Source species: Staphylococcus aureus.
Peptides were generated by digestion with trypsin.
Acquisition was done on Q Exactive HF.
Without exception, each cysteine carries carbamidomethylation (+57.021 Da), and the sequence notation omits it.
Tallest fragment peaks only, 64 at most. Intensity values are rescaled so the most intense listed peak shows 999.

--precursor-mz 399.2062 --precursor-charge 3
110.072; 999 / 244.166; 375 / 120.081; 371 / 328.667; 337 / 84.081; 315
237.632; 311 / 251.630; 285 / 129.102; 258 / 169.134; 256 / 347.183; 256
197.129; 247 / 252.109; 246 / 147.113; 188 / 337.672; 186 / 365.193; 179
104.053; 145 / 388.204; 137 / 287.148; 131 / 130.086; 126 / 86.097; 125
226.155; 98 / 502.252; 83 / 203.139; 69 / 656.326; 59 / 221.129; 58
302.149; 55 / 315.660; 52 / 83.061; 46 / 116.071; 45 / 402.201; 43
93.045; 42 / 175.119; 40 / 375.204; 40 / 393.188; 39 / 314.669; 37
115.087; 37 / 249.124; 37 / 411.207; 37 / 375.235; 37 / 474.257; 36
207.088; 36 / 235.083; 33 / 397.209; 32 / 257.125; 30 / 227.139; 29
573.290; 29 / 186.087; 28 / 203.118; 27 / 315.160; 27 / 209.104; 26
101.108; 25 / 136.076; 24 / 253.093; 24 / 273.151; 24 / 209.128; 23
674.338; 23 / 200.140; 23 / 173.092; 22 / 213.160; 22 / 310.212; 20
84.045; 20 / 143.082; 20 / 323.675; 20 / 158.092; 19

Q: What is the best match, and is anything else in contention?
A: HNLHATFMPK (very high)

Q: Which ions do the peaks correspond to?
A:
m/z 147.113: y1
m/z 244.166: y2
m/z 375.204: y3
m/z 252.109: b2
m/z 365.193: b3
m/z 502.252: b4
m/z 251.630: b4^2
m/z 573.290: b5
m/z 287.148: b5^2
m/z 674.338: b6
m/z 337.672: b6^2
m/z 411.207: b7^2
m/z 129.102: y1-18
m/z 130.086: y1-17
m/z 226.155: y2-18
m/z 227.139: y2-17
m/z 235.083: b2-17
m/z 347.183: b3-18
m/z 656.326: b6-18
m/z 328.667: b6-18^2
m/z 402.201: b7-18^2
m/z 474.257: a4
m/z 173.092: int(AT)
m/z 209.104: int(HA)
m/z 221.129: int(TF-28)
m/z 249.124: int(TF)
m/z 84.081: immonium K-17
m/z 86.097: immonium L/I
m/z 101.108: immonium K
m/z 104.053: immonium M
m/z 110.072: immonium H
m/z 120.081: immonium F